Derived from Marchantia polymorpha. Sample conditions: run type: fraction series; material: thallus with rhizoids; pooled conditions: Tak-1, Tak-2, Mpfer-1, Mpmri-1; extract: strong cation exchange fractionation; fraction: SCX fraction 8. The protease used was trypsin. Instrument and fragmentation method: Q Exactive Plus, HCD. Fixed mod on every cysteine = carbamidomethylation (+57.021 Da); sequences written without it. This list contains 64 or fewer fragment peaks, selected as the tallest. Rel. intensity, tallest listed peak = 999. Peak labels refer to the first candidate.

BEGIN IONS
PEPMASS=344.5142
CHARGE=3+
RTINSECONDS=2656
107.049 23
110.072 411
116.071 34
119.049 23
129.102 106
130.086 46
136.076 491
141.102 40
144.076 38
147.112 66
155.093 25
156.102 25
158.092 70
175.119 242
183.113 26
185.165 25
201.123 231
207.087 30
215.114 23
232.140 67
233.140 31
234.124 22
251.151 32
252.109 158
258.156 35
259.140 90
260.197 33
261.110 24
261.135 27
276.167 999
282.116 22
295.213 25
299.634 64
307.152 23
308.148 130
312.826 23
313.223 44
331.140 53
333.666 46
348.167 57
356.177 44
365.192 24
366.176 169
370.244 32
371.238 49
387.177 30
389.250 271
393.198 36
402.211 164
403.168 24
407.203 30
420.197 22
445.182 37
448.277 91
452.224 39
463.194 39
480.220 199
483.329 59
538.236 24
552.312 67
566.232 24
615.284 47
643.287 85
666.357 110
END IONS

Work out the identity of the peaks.
110.072 = imm. H, 136.076 = imm. Y, 158.092 = y1-NH3, 175.119 = y1, 201.123 = a2, 251.151 = internal IH, 252.109 = internal HN, 258.156 = y2-H2O, 259.140 = y2-NH3, 276.167 = y2, 348.167 = b3-H2O, 365.192 = internal IHN, 366.176 = b3, 371.238 = y3-H2O, 389.250 = y3, 402.211 = y6++, 452.224 = a4, 463.194 = b4-NH3, 480.220 = b4, 552.312 = y4, 615.284 = a5, 643.287 = b5, 666.357 = y5

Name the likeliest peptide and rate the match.
DIHNYLTR [99%]